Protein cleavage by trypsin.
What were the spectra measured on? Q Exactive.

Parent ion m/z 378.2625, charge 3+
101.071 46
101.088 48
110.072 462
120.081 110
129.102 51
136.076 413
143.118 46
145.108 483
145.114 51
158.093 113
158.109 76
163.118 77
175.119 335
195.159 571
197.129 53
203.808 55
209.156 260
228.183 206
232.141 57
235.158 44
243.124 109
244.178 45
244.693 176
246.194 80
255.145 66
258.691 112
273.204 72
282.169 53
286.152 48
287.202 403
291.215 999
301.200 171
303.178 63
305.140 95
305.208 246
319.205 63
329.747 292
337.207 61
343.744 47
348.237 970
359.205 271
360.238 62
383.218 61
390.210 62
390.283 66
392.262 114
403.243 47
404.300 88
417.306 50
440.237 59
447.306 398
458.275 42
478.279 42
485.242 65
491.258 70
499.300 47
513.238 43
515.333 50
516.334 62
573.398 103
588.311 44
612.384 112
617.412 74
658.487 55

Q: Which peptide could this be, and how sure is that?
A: [iTRAQ4plex]-K[iTRAQ4plex]VGIVGK[iTRAQ4plex]
Confidence: 99%
Close rivals: -

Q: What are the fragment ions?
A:
291.215: y1
348.237: y2
145.108: whole tag
287.202: b3^2+
447.306: y3
209.156: b1^2+
258.691: b2^2+
573.398: b3
617.412: y5
273.204: y1-18
417.306: b1
343.744: b4^2+

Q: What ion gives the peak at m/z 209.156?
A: m/z 209.156 corresponds to b1^2+, i.e. the first residue (K), charge 2+.

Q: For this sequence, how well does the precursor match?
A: Error -4.3 ppm vs. calculated m/z 378.2641.

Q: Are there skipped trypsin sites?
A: 1 missed, following K1.